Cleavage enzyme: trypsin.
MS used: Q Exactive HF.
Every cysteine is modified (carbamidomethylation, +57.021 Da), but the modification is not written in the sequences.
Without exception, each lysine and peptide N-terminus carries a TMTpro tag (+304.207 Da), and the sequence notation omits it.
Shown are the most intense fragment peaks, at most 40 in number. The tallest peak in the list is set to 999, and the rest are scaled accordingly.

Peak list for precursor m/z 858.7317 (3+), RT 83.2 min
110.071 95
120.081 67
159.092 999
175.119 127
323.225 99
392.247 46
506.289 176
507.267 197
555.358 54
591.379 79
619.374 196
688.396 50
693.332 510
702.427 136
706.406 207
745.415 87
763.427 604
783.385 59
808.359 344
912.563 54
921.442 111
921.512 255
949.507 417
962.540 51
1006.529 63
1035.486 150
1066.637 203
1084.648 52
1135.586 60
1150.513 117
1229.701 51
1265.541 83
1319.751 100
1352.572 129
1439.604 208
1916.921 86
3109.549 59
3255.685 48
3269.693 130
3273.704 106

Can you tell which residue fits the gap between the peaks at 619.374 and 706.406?
The gap equals 87.032 and corresponds to serine (S), which has a residue mass of 87.032.

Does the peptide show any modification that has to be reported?
No modification to report.

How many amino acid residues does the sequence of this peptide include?
Peptide length = 21 residues.

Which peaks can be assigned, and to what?
120.081 imm F; 159.092 imm W; 175.119 y1+; 392.247 b1+; 506.289 b2+; 507.267 y5+; 591.379 a3+; 619.374 b3+; 688.396 b4-H2O+; 693.332 y7+; 706.406 b4+; 745.415 b5-H2O+; 763.427 b5+; 808.359 y8+; 921.442 y9+; 921.512 a6+; 949.507 b6+; 1035.486 y10+; 1135.586 b7+; 1150.513 y11+; 1265.541 y12+; 1352.572 y13+; 1439.604 y14+

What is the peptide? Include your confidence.
SNISGWWSSDDNLDGEGGAFR [99%]

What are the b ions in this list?
b1, b2, b3, b4, b5, b6 and b7.